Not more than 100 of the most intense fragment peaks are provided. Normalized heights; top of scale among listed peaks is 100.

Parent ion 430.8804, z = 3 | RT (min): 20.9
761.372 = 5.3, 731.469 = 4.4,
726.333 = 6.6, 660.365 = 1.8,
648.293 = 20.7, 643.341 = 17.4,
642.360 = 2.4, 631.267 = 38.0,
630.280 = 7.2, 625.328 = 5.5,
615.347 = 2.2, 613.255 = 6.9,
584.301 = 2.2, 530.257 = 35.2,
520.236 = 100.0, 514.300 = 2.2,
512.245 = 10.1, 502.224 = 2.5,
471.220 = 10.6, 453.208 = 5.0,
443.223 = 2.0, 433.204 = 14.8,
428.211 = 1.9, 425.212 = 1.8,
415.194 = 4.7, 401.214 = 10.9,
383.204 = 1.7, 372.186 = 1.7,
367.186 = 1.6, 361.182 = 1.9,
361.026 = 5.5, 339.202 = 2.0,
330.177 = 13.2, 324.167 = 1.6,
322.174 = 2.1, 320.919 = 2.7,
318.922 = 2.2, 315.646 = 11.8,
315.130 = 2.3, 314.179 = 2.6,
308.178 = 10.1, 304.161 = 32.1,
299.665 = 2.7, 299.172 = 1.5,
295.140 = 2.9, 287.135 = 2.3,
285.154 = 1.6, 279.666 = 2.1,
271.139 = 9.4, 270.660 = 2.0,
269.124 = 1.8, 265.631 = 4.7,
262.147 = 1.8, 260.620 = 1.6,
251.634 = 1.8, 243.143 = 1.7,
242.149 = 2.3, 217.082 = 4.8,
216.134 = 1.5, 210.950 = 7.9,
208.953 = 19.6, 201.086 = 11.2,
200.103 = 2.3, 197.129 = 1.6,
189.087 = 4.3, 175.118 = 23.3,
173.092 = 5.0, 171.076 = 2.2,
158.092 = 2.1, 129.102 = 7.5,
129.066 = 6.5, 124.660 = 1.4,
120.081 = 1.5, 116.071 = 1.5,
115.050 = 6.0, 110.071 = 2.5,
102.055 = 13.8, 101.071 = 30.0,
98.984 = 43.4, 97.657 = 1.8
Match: SK(+114.04)AELQSEER
Match confidence: 99%
Could also be: none
Elemental formula: C51H87N17O22; Explained intensity: 68%; Bonds covered: 8 of 9; Neutral mass: 1289.619 Da; Order taken from the database: S1-K2
Ions assigned: y4 (520.236); y5-NH3 (631.267); b4 (530.257); y2 (304.161); Q immonium (101.071); y1 (175.118); y5 (648.293); b5 (643.341); y3 (433.204); E immonium (102.055); b2 (330.177); y5-H2O++ (315.646); int. AE (201.086); b3 (401.214); b4-H2O (512.245); y5-H2O (630.280); b5-H2O (625.328); y6 (761.372); int. AE-CO (173.092); int. SE (217.082); y3-H2O (415.194); b4++ (265.631); int. SE-CO (189.087); y4-H2O (502.224); y2-NH3 (287.135); int. LQ (242.149); a5 (615.347); y1-NH3 (158.092); b5++ (322.174); int. K(+114.04)AE (443.223); int. K(+114.04)AE-H2O (425.212); b3-H2O (383.204); y6-H2O++ (372.186); y4++ (260.620)

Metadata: Organism of origin: Mus musculus. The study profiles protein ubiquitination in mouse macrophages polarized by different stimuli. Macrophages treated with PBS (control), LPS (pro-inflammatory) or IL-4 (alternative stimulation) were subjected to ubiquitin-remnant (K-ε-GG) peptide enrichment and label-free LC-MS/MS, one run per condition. Sample conditions: material: macrophages; treatment: interleukin-4; extract: K-ε-GG ubiquitin remnant peptide enrichment. Digestion of the proteins employed trypsin. Data were collected with HCD fragmentation on Q Exactive.